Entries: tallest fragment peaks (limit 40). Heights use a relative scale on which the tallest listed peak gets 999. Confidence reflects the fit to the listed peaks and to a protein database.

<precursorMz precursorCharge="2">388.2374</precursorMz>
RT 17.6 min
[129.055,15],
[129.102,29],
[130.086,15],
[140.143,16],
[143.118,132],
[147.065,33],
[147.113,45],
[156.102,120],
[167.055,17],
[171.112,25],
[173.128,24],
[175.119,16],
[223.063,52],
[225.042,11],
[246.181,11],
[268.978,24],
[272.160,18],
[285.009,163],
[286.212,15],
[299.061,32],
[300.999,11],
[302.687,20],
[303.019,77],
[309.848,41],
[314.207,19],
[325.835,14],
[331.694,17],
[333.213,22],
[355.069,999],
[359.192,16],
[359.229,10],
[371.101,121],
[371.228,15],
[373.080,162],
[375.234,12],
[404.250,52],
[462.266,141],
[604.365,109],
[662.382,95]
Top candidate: unidentified

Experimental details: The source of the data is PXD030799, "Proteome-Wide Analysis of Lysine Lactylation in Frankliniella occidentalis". The sample was sourced from Frankliniella sp. BIOUG14947-G11. Conditions of this sample: material: whole insect; extract: anti-lactyllysine immunoaffinity enrichment. Digestion protease: trypsin. Spectra were acquired by HCD fragmentation; the instrument was Q Exactive HF.